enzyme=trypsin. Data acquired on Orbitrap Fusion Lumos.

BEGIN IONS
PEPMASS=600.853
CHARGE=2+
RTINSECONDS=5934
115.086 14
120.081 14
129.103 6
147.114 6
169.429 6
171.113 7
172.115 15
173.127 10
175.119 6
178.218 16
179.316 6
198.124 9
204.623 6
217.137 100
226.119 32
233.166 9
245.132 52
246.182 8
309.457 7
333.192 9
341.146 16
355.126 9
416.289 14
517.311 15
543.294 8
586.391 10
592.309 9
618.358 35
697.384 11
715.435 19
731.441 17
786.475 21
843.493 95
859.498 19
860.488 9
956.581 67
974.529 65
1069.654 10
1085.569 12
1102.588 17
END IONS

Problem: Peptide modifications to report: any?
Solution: No modifications to list.

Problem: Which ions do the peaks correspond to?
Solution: y1 +K 147.114, y2 +V 246.182, y4 +GL 416.289, y6 +AV 586.391, y7 +E 715.435, y8 +A 786.475, y9 +G 843.493, y10 +L 956.581, y11 +L 1069.654, b2 +ML 245.132, y1-H2O 129.103, a2 217.137, int(LG) 171.113

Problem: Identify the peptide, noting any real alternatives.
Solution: MLLGAEAVGLVK
Match confidence: 99%

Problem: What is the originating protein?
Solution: Anoctamin-10 (ANO10, Q9NW15), residues 79 to 90.

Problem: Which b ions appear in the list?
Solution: b2.

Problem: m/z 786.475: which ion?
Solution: mz=786.475; ion=y8; description=the last 8 residues (AEAVGLVK), charge 1+